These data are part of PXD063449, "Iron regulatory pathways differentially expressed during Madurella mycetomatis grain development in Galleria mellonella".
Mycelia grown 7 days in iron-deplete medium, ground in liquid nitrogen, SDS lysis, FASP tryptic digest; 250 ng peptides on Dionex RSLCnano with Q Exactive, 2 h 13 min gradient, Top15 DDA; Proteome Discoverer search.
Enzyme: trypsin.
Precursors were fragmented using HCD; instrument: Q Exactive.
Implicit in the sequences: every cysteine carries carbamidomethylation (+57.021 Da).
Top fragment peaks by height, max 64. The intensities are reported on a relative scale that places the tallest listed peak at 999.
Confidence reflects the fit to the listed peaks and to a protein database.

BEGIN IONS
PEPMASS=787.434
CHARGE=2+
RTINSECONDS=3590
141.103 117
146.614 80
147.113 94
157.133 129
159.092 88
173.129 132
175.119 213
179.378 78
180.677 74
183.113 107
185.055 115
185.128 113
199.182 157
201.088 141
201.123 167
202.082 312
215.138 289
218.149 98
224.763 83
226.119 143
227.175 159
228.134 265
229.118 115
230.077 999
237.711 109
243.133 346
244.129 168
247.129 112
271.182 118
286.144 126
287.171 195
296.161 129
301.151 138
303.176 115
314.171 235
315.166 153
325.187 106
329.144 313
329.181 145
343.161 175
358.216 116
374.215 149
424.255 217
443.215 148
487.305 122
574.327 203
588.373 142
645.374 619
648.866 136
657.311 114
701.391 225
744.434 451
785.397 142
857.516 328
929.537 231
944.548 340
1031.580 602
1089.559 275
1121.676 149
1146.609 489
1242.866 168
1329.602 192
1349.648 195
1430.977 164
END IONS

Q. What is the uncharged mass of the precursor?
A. It is 1572.853 Da, since (m/z − 1.00728) × 2 gives that value.

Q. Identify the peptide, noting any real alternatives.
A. LSGGLDSSLVASIAQR - firm

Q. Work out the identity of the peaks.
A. 175.119 -> y1+ | 303.176 -> y2+ | 374.215 -> y3+ | 487.305 -> y4+ | 574.327 -> y5+ | 645.374 -> y6+ | 744.434 -> y7+ | 857.516 -> y8+ | 944.548 -> y9+ | 1031.580 -> y10+ | 1146.609 -> y11+ | 201.123 -> b2+ | 315.166 -> b4+ | 183.113 -> b2-H2O+ | 173.129 -> a2+ | 287.171 -> a4+ | 202.082 -> int SGG | 228.134 -> int GGL | 343.161 -> int GGLD

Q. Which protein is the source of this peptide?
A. asparagine synthase (glutamine-hydrolyzing) (MMYC01_203160, A0A175VYN5), residues 235 to 250.